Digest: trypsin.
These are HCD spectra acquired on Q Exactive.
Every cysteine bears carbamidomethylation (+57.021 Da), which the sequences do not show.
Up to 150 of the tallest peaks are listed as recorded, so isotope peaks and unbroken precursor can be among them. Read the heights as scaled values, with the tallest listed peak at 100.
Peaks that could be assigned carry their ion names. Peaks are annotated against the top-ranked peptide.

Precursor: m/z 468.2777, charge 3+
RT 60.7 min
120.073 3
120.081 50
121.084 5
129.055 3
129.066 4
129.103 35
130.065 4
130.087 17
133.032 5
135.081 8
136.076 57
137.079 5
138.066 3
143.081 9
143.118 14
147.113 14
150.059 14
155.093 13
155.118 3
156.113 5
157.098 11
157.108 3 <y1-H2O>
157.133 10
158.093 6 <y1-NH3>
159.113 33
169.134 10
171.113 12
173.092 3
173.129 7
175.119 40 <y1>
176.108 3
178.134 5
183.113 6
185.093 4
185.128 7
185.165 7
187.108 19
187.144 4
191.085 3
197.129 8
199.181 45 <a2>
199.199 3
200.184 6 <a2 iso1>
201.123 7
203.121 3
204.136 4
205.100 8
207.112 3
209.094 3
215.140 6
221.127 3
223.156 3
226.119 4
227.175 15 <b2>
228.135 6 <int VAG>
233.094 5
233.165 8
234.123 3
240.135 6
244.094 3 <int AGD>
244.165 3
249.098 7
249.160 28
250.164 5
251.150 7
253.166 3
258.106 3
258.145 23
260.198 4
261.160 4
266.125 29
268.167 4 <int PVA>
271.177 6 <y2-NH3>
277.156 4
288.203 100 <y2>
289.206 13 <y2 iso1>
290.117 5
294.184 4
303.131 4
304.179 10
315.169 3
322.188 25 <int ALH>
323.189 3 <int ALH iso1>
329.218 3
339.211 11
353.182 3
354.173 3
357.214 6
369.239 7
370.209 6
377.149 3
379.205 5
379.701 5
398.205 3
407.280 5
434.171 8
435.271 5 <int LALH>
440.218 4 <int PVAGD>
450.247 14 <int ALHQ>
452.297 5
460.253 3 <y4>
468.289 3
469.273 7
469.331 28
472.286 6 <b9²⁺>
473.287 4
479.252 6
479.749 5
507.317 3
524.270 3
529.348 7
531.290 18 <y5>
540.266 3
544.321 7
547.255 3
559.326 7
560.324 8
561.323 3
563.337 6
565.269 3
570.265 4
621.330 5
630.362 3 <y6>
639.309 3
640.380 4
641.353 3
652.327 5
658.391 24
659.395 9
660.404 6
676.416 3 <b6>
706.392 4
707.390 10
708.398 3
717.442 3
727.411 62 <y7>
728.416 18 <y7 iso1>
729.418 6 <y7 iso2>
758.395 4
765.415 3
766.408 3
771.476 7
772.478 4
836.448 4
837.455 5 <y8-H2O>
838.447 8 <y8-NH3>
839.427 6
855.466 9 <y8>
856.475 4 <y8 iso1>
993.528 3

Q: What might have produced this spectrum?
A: ILALHQPVAGDLR 99%

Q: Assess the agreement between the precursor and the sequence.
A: The m/z should be 468.2770 in theory, so the error is +1.5 ppm.